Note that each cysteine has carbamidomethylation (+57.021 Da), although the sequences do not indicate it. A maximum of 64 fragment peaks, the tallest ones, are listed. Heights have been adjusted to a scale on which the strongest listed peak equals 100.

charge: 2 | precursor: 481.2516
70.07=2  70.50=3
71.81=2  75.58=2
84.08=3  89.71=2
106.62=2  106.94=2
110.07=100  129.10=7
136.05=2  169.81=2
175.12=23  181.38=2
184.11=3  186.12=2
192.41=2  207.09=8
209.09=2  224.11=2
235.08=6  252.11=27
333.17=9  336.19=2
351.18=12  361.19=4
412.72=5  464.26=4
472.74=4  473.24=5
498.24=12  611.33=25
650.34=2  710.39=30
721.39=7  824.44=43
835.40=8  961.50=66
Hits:
  HNVLHADR [very strong]
Modified residues: none; Elemental formula: C40H64N16O12; Mass error: -0.3 ppm; Bonds covered: 6 of 7; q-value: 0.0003; Organism: Pseudomonas aeruginosa
Fragment annotation: 110.07 [imm(H)], 175.12 [y1], 224.11 [a2], 235.08 [b2-NH3], 252.11 [b2], 333.17 [b3-H2O], 351.18 [b3], 361.19 [y3], 412.72 [y7 2+], 464.26 [b4], 472.74 [prec-NH3 2+], 498.24 [y4], 611.33 [y5], 710.39 [y6], 824.44 [y7], 961.50 [prec]

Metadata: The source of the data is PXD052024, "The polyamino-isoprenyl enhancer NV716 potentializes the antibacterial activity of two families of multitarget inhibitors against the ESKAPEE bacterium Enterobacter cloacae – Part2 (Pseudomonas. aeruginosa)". The sample was sourced from Pseudomonas aeruginosa BWHPSA046. Conditions of this sample: strain: PAO1; material: total cell lysate; extract: streptavidin enrichment of desthiobiotin-clicked proteins. Protease: trypsin. The instrument used was Q Exactive Plus. Fragments with a clear isotope pattern were recalculated as singly charged ions.